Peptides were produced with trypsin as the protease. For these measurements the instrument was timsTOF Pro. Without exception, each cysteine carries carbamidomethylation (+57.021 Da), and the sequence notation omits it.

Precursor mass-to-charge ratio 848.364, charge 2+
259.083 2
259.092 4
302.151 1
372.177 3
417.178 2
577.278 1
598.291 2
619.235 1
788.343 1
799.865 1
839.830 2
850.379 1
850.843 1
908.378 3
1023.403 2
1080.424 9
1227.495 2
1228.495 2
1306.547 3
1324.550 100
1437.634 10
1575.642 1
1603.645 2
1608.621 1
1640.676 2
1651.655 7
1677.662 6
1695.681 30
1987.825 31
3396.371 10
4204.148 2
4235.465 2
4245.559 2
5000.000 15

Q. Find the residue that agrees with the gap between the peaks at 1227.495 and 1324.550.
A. Gap: 97.055 | Match: proline (P) | Residue mass: 97.053

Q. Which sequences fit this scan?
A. EEIPFGDSDECEIR
Match confidence: 0.99
Other candidates: -

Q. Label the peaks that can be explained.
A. 1324.55 = y11, 1437.63 = y12, 1080.42 = y9, 259.09 = b2, 372.18 = b3, 908.38 = y7, 1306.55 = y11-H2O, 1228.50 = y10 isotope, 417.18 = internal PFGD, 1227.50 = y10, 1023.40 = y8, 598.29 = b5-H2O, 302.15 = internal PFG, 788.34 = b7, 577.28 = y4, 619.24 = internal PFGDSD

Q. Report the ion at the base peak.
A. The ion y11 accounts for m/z 1324.550: the last 11 residues (PFGDSDECEIR), charge 1+.